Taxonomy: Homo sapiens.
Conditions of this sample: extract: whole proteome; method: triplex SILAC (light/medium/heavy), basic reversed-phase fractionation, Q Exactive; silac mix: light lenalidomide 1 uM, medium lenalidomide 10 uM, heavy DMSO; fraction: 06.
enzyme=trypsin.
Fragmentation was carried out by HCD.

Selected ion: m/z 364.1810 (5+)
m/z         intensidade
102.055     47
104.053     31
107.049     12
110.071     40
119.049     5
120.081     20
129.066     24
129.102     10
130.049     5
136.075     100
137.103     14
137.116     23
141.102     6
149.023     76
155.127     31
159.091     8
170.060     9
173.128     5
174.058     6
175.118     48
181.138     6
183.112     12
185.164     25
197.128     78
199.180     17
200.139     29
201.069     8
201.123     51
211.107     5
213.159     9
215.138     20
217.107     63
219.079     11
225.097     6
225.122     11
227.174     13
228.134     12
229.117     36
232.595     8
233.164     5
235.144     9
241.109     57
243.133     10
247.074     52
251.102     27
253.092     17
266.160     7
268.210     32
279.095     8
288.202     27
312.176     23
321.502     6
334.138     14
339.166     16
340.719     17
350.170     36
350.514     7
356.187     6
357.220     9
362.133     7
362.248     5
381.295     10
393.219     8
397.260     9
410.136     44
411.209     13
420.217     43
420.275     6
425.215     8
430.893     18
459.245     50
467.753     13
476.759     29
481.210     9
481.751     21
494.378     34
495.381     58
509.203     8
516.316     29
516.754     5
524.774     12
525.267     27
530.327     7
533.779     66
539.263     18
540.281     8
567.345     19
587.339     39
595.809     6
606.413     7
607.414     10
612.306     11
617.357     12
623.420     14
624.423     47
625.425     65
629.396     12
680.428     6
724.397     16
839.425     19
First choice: MDYVEINIDHKFHR - 99%
Modifications: none; Molecular formula: C81H121N23O23S; Theoretical neutral mass: 1815.8726 Da; Share of listed intensity explained: 35%; Backbone bonds with an ion: 11 of 13; From protein: Vigilin (HDLBP, Q00341); Taxon: Homo sapiens; Measured neutral mass: 1815.869 Da; Order not shown by the fragments: M1-D2, E5-I6
Fragment matches: 175.12 y1; 312.18 y2; 459.25 y3; 587.34 y4; 724.40 y5; 839.43 y6; 420.22 y6++; 476.76 y7++; 533.78 y8++; 356.19 y8+++; 247.07 b2; 410.14 b3; 509.20 b4; 411.21 y6-H2O++; 467.75 y7-H2O++; 524.77 y8-H2O++; 525.27 y8-NH3++; 219.08 a2; 481.21 a4; 102.06 E immonium; 104.05 M immonium; 110.07 H immonium; 120.08 F immonium; 136.08 Y immonium